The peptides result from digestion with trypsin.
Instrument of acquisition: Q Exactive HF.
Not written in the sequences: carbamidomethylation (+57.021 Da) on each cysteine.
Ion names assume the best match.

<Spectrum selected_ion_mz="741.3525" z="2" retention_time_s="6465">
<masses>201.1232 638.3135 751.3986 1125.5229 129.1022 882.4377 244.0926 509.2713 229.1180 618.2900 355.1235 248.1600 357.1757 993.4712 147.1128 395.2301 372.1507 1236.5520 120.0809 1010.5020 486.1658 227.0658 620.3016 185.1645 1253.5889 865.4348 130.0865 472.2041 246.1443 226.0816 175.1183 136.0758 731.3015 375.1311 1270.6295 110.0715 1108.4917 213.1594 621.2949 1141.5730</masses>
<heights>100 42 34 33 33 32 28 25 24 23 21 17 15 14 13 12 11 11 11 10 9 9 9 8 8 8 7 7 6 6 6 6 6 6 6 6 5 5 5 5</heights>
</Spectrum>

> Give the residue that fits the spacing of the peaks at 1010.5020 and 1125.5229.
A residue mass of 115.0269, that of aspartate (D), matches the observed gap of 115.0209.

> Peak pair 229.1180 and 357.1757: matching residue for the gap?
Peak-to-peak difference 128.0577; matches glutamine (Q), residue mass 128.0586.

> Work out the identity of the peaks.
147.1128 is y1 +K; 248.1600 is y2 +T; 395.2301 is y3 +F; 509.2713 is y4 +N; 638.3135 is y5 +E; 751.3986 is y6 +I; 882.4377 is y7 +M; 1010.5020 is y8 +Q; 1125.5229 is y9 +D; 1253.5889 is y10 +Q; 229.1180 is b2 +DI; 357.1757 is b3 +Q; 472.2041 is b4 +D; 731.3015 is b6 +QM; 129.1022 is y1-H2O; 130.0865 is y1-NH3; 620.3016 is y5-H2O; 993.4712 is y8-NH3; 1108.4917 is y9-NH3; 1236.5520 is y10-NH3; 618.2900 is y10-H2O++; 201.1232 is a2; 244.0926 is int QD; 372.1507 is int QDQ; 375.1311 is int DQM; 120.0809 is immonium F

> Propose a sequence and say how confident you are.
- DIQDQMIENFTK (high, 99%)

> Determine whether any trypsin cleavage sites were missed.
No missed sites.

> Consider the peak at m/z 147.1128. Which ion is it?
Assignment for m/z 147.1128: y1, i.e. the last residue (K), charge 1+.

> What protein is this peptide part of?
Catalase (BATR1942_17275, A0ABM5M2Q5), residues 489 to 500.

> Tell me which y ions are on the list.
y1, y2, y3, y4, y5, y6, y7, y8, y9 and y10.